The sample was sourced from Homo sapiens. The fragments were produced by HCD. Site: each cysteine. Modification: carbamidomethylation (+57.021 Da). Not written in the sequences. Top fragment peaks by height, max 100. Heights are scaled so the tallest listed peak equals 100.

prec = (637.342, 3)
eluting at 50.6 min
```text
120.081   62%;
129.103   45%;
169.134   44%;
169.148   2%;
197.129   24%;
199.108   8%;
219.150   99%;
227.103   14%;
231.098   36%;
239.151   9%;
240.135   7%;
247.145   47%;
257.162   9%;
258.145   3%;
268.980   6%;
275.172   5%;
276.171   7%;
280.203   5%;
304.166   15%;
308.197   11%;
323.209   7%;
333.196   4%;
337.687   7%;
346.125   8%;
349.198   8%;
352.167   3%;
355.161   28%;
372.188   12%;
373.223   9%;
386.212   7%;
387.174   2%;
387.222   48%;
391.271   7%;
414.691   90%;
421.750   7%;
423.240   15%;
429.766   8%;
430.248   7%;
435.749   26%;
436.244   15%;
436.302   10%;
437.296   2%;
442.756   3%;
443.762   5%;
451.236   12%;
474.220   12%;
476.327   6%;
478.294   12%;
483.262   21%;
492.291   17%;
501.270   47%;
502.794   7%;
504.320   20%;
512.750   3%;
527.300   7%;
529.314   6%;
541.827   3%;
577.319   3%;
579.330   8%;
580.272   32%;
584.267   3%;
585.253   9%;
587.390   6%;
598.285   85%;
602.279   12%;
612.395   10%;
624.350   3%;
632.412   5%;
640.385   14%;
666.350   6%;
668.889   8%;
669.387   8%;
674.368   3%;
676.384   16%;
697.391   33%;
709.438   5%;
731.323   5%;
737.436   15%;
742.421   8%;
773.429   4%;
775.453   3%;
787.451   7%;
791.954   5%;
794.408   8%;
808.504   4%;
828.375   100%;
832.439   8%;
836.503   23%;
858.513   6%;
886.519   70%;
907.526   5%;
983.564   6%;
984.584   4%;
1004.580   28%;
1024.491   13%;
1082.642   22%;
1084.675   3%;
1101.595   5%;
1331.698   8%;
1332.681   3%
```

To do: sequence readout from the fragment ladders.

At charge 3+, a precursor m/z of 637.342 gives a neutral mass of 1909.004 Da.

From the C-terminus, the y series, with water plus one proton (19.018) as its origin:
y2 231.098: +212.080 = a gap (could be D + P, in either order)
y3 346.125: +115.027 = D
y4 474.220: +128.095 = K
y5 602.279: +128.059 = Q
y6 731.323: +129.044 = E
y7 828.375: +97.052 = P
y9 1024.491: +196.116 = a gap (could be P + V, in either order)
y ion 1331.698: +307.207 = a gap, left open
Remaining mass between the last y ion and MH+: 578.31 = a gap, left open

Take a proton (1.007) as the start and read the b series from the N-terminus:
b2 247.145: +246.138 = a gap (could be F + V, in either order)
b3 304.166: +57.021 = G
b4 451.236: +147.070 = F
b5 579.330: +128.094 = K
b6 676.384: +97.054 = P
b7 773.429: +97.045 = P
b8 886.519: +113.090 = L/I
b10 1082.642: +196.123 = a gap (could be P + V, in either order)

Sequence with mass gaps: <246.138>GFKPPL<196.123>PEQKD<212.080>. Read L as L or I.

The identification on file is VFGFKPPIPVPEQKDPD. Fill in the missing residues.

246.138: VF, 246.137 by calculation
196.123: PV, 196.121 by calculation
212.080: PD, 212.080 by calculation
Total: 1908.999 Da calculated, 1909.004 Da from the precursor.

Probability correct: 0.99
Fragment ions: 231.098 (y2), 346.125 (y3), 474.220 (y4), 602.279 (y5), 731.323 (y6), 828.375 (y7), 414.691 (y7++), 1024.491 (y9), 512.750 (y9++), 1331.698 (y12), 666.350 (y12++), 832.439 (y15++), 247.145 (b2), 304.166 (b3), 451.236 (b4), 579.330 (b5), 676.384 (b6), 773.429 (b7), 387.222 (b7++), 886.519 (b8), 443.762 (b8++), 492.291 (b9++), 1082.642 (b10), 541.827 (b10++), 584.267 (y5-H2O), 585.253 (y5-NH3), 219.150 (a2), 276.171 (a3), 423.240 (a4), 169.134 (PV-CO internal), 197.129 (PV internal), 199.108 (PE-CO internal), 227.103 (PE internal), 257.162 (QK internal), 308.197 (PPI internal), 323.209 (KPP internal), 333.196 (GFK internal), 352.167 (FGF internal), 355.161 (PEQ internal), 372.188 (QKD internal), 373.223 (FKP internal), 430.248 (GFKP internal), 504.320 (PPIPV internal), 598.285 (PEQKD internal), 120.081 (imm(F))